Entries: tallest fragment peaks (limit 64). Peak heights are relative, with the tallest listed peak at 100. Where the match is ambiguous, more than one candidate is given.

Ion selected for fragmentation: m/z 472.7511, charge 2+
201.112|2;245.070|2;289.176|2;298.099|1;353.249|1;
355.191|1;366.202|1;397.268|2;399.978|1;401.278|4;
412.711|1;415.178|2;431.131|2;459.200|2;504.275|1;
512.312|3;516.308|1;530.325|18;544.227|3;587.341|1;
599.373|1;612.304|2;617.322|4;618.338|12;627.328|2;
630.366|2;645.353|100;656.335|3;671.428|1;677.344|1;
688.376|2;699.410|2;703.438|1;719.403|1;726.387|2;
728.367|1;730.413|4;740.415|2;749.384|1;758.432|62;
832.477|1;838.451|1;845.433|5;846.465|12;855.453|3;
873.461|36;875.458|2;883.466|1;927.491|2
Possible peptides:
1) ADIDEILR, probability 0.99
Molecular formula: C40H69N11O15
Calculated mass: 943.4975 Da
Precursor mass error: -10.4 ppm
Bond coverage: 5 of 7
Measured neutral mass: 943.488 Da
Annotated peaks: y3 401.278; b4 415.178; y4-18 512.312; y4 530.325; b5 544.227; y5 645.353; y6-18 740.415; y6 758.432; y7-18 855.453; y7 873.461

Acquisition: This one is from Periconia digitata. Digestion was done with trypsin. Instrument = timsTOF Pro.